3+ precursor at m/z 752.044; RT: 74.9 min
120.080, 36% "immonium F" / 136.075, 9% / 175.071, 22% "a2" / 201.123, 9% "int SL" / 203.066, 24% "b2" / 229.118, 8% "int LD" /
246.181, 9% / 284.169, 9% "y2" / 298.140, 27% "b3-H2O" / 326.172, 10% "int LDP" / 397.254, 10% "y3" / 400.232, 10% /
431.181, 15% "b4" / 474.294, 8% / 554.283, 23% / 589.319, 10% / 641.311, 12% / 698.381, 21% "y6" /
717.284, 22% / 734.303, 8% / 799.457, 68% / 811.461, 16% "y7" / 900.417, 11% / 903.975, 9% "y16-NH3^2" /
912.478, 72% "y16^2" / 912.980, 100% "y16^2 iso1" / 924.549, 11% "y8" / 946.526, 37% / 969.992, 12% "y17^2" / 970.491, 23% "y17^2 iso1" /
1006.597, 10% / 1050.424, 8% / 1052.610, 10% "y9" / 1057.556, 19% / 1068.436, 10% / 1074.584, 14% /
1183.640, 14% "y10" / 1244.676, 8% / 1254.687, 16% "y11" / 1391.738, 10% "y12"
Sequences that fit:
1) DSLDPSFTHAMQLLTAEIEK[+8.0142] (high, 99%)
Modifications: a heavy SILAC label on K20
Elemental formula: C92[13C]6H156N22[15N]2O34S
Bonds covered: 12 of 19
Protein match: KH domain-containing, RNA-binding, signal transduction-associated protein 1 (KHDRBS1, Q07666)
Residues: 112-131
Organism: Homo sapiens
Neutral mass: 2253.110 Da
Residues the ladder does not order: D1-S2, P5-T8, T15-E17, E19-K20

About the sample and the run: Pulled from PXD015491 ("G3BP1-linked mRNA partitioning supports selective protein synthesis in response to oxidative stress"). The sample comes from Homo sapiens. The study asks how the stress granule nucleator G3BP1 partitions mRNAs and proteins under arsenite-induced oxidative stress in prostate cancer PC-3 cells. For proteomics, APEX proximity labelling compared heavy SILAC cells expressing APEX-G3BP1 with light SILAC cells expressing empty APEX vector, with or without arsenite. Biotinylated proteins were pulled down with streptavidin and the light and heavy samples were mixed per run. Conditions of this sample: strain: PC-3; material: cells; extract: streptavidin pull-down of APEX-biotinylated proteins; silac mix: light empty-vector APEX control and heavy APEX-G3BP1. The proteins were cleaved with trypsin. The instrument was Orbitrap Fusion Lumos, and the fragmentation method was HCD.